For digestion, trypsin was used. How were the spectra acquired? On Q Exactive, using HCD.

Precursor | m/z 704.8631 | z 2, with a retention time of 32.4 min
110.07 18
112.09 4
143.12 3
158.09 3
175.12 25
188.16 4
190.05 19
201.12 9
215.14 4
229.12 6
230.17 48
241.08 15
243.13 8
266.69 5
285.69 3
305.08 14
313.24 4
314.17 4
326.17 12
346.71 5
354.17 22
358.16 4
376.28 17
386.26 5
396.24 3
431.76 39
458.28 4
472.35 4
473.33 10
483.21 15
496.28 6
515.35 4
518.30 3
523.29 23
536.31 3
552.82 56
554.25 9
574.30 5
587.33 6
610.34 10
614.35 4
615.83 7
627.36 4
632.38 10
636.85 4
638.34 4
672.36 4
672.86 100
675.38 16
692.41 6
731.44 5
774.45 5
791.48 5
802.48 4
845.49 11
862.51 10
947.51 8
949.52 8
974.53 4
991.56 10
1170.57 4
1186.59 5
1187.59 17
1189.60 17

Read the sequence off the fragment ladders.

The neutral mass is 1407.712 Da for the 2+ precursor at m/z 704.8631.

y series from the C-terminal end, starting value H2O + H+ (19.018):
y1 175.12: +156.10 = R
y3 692.41: +517.29 = a gap consistent with C(+57.02) + K(+229.16)
y4 791.48: +99.07 = V
y5 862.51: +71.03 = A
y6 991.56: +129.05 = E
Mass difference, last y ion to MH+: 417.16 = residues left unassigned

b ladder as read from the N-terminus, with a proton (1.007) as the base:
b1 190.05: +189.04 = M(+15.99) with the terminal +42.01
b2 305.08: +115.03 = D

Joining the ladders at b 305.08 and y 991.56: 113.09 = L/I

Partial sequence: (+42.01)-M(+15.99)DLEAV[517.29]R. L is written for L/I.

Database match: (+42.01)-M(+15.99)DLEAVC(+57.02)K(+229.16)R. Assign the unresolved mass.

C(+57.02)K(+229.16) accounts for the 517.29 gap (calc. 517.289).
Total: 1407.705 Da calculated, 1407.712 Da from the precursor.

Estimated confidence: very high
Peaks accounted for: 175.12 [y1]; 692.41 [y3]; 791.48 [y4]; 396.24 [y4²⁺]; 862.51 [y5]; 431.76 [y5²⁺]; 991.56 [y6]; 496.28 [y6²⁺]; 552.82 [y7²⁺]; 610.34 [y8²⁺]; 190.05 [b1]; 305.08 [b2]; 158.09 [y1-NH3]; 515.35 [y2-NH3]; 675.38 [y3-NH3]; 774.45 [y4-NH3]; 845.49 [y5-NH3]; 974.53 [y6-NH3]; 241.08 [b2-CH4SO]; 354.17 [b3-CH4SO]; 483.21 [b4-CH4SO]; 554.25 [b5-CH4SO]; 672.86 [parent-CH4SO²⁺]; 314.17 [int LEA]; 358.16 [int DLE]; 112.09 [immonium R-NH3]; 230.17 [cleaved tag]